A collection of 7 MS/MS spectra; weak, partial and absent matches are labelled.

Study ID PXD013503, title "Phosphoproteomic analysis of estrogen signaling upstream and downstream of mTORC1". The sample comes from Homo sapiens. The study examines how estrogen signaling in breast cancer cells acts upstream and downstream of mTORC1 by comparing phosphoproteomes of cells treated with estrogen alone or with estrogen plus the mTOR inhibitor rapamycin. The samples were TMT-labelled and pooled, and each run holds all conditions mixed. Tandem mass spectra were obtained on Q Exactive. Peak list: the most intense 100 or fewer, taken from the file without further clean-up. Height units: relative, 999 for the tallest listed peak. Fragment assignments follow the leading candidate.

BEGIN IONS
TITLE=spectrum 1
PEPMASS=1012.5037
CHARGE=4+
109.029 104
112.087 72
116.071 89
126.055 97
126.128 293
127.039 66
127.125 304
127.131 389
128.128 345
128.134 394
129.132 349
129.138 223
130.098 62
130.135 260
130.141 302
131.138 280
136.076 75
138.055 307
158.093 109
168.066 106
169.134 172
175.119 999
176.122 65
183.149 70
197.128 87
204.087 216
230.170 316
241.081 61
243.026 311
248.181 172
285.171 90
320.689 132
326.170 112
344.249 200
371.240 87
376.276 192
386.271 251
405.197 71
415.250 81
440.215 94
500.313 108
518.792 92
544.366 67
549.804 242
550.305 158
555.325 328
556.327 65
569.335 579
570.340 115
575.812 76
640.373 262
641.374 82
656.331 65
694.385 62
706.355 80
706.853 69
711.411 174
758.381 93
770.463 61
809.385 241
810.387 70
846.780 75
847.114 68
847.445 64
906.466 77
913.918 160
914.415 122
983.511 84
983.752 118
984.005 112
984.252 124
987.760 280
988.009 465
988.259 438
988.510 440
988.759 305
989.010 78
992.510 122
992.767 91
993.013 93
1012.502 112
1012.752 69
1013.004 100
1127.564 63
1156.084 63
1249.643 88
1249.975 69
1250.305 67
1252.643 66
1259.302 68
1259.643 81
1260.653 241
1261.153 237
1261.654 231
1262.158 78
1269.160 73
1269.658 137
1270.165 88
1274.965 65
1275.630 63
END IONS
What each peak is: no ion series assigned
Leading candidate: unassigned

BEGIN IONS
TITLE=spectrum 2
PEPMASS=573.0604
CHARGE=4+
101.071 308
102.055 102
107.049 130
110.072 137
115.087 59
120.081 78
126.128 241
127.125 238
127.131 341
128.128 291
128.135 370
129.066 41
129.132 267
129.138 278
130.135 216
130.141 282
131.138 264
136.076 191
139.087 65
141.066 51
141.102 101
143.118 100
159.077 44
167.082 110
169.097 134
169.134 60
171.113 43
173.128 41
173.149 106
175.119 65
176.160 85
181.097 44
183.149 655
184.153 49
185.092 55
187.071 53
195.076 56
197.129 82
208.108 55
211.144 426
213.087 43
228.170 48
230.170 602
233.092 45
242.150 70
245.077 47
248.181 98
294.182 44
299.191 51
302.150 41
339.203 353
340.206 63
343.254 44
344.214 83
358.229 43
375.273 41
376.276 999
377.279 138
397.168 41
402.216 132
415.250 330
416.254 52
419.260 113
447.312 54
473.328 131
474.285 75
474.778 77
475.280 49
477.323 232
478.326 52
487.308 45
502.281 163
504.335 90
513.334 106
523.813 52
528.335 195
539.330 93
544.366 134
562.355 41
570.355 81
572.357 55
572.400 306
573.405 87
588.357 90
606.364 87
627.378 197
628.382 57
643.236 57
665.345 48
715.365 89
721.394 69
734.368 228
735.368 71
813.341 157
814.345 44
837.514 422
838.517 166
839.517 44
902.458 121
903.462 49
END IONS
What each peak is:
  101.071 imm. Q
  110.072 imm. H
  126.128 reporter
  127.125 reporter
  127.131 reporter
  128.128 reporter
  128.135 reporter
  129.132 reporter
  129.138 reporter
  130.135 reporter
  130.141 reporter
  131.138 reporter
  136.076 imm. Y
  230.170 cleaved tag
  339.203 int(PLQ)
  340.206 int(PLQ) 13C
  358.229 b1
  376.276 y1
  377.279 y1 13C
  415.250 b2
  416.254 b2 13C
  419.260 y6++
  474.285 a3
  474.778 y7-NH3++
  475.280 y7-NH3++ 13C
  502.281 b3
  513.334 y2
  570.355 y3
  588.357 y9++
  606.364 int(PLQPLG)
  627.378 y4
  628.382 y4 13C
  665.345 b4
  734.368 b5-H3PO4
  735.368 b5-H3PO4 13C
  837.514 y6
  838.517 y6 13C
  839.517 y6 13C2
  902.458 b7-H3PO4
  903.462 b7-H3PO4 13C
Leading candidate: (tmt)-QGSYS(ph)PALPLQPLGGHK(tmt) with an M+1 precursor
Assignment confidence: almost certain
Residues the ladder does not order: S5-L8, P9-Q11, P12-L13

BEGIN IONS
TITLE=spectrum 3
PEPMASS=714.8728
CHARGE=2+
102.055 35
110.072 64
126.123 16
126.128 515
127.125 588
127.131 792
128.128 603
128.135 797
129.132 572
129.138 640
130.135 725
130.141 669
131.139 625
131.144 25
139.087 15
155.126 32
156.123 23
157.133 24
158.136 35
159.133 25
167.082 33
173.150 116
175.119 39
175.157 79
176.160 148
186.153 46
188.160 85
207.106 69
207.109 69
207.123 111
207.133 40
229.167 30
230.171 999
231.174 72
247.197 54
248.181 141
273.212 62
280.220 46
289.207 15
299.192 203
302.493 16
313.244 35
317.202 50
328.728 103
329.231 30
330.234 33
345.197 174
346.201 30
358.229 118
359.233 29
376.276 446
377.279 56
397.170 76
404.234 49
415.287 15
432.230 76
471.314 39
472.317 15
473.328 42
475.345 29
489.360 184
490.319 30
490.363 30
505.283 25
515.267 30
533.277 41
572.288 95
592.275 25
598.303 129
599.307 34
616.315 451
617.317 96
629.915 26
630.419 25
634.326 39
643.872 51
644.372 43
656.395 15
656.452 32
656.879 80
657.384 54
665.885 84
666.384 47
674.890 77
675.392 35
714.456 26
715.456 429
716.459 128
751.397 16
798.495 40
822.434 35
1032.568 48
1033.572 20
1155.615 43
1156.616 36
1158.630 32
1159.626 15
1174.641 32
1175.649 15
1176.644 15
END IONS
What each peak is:
  102.055 imm. E
  126.123 reporter
  126.128 reporter
  127.125 reporter
  127.131 reporter
  128.128 reporter
  128.135 reporter
  129.132 reporter
  129.138 reporter
  130.135 reporter
  130.141 reporter
  131.139 reporter
  131.144 reporter
  230.171 cleaved tag
  231.174 cleaved tag 13C
  317.202 a1
  345.197 b1
  346.201 b1 13C
  358.229 y4++
  376.276 y1
  377.279 y1 13C
  404.234 a2
  432.230 b2
  489.360 y2
  490.363 y2 13C
  505.283 a3
  515.267 b3-H2O
  533.277 b3
  616.315 b4-H3PO4
  617.317 b4-H3PO4 13C
  665.885 prec-H3PO4++
  666.384 prec-H3PO4++ 13C
  798.495 y5-H3PO4
Leading candidate: (tmt)-DSTT(ph)PEIK(tmt)
Assignment confidence: almost certain
Residues the ladder does not order: P5-E6

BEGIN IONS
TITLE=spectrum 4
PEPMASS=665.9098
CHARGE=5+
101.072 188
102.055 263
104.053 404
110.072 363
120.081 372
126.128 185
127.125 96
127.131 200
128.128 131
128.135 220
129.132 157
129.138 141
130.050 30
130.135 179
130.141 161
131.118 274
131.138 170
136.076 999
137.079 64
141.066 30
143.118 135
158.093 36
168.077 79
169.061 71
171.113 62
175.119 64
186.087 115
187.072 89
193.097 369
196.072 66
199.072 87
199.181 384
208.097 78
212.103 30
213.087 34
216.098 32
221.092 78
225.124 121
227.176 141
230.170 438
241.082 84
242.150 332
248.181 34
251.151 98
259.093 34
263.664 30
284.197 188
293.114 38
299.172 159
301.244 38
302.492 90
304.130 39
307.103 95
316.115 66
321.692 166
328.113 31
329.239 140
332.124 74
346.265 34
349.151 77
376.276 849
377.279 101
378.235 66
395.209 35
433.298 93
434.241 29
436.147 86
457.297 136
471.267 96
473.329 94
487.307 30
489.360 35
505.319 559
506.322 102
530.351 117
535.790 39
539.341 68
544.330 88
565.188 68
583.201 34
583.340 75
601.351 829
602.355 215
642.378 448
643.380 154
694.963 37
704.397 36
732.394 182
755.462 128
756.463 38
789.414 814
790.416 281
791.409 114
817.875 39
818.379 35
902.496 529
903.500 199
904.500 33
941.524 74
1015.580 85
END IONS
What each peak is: no ion series assigned
Leading candidate: no reliable match

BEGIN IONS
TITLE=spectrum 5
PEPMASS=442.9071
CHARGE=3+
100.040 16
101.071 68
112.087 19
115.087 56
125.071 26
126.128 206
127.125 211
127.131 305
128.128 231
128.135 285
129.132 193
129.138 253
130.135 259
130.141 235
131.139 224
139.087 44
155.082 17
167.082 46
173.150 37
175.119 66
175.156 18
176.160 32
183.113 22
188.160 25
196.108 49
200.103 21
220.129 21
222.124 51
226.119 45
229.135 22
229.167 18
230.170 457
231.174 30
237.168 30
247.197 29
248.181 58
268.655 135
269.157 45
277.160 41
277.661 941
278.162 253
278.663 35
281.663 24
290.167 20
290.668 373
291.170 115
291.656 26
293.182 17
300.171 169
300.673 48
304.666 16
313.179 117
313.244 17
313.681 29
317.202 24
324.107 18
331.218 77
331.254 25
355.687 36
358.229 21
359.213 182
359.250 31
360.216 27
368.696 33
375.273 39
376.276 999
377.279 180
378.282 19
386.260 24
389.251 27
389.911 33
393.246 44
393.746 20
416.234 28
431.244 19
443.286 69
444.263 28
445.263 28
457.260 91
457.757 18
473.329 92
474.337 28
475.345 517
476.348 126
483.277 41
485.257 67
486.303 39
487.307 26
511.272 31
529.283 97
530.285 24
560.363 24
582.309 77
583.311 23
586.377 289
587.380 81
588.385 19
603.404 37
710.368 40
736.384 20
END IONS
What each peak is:
  101.071 imm. Q
  126.128 reporter
  127.125 reporter
  127.131 reporter
  128.128 reporter
  128.135 reporter
  129.132 reporter
  129.138 reporter
  130.135 reporter
  130.141 reporter
  131.139 reporter
  230.170 cleaved tag
  231.174 cleaved tag 13C
  331.218 a1
  359.213 b1
  359.250 y1-NH3
  360.216 b1 13C
  376.276 y1
  377.279 y1 13C
  378.282 y1 13C2
  475.345 y2
  476.348 y2 13C
  529.283 b3-H3PO4
  530.285 b3-H3PO4 13C
  586.377 y3-NH3
  587.380 y3-NH3 13C
  588.385 y3-NH3 13C2
  603.404 y3
Leading candidate: (tmt)-ETS(ph)PQVK(tmt)
Assignment confidence: more likely than not
Not ruled out: (tmt)-ET(ph)SPQVK(tmt) [less likely]

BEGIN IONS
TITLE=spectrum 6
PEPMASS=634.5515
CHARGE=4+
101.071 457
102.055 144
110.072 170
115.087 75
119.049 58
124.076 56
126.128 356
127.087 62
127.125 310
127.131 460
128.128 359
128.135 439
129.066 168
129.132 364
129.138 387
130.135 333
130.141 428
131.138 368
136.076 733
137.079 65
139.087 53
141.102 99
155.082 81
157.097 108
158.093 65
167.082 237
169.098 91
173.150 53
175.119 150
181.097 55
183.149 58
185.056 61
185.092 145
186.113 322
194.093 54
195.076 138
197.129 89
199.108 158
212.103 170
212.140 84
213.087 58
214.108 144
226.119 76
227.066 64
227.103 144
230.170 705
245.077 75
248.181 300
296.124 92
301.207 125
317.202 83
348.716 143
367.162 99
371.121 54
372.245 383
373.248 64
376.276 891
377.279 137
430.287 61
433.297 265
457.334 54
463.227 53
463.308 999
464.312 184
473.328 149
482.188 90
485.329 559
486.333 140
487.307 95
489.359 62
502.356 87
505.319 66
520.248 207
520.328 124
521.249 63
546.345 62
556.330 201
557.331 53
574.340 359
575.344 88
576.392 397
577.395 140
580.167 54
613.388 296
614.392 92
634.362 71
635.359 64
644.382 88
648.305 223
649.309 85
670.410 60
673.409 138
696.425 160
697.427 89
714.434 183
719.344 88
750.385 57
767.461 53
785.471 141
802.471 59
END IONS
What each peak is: no ion series assigned
Leading candidate: none found

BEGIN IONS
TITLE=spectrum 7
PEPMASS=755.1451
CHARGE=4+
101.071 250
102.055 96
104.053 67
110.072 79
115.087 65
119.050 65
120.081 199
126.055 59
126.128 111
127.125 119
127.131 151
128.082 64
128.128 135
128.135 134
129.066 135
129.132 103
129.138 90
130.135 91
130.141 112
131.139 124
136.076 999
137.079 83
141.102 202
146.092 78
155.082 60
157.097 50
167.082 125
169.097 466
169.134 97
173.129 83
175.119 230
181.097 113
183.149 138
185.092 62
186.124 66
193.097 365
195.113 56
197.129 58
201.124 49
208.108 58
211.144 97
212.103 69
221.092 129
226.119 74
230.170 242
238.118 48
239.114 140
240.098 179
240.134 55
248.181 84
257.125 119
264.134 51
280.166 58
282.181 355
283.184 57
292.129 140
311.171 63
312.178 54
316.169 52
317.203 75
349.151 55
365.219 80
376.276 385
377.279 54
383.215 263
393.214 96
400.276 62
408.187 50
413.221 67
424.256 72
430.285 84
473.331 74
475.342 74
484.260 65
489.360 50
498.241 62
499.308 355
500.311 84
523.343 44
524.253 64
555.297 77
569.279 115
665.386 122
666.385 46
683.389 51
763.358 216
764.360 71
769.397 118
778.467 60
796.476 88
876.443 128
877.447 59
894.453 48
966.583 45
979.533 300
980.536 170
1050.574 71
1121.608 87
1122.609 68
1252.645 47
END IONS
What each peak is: no ion series assigned
Leading candidate: no reliable match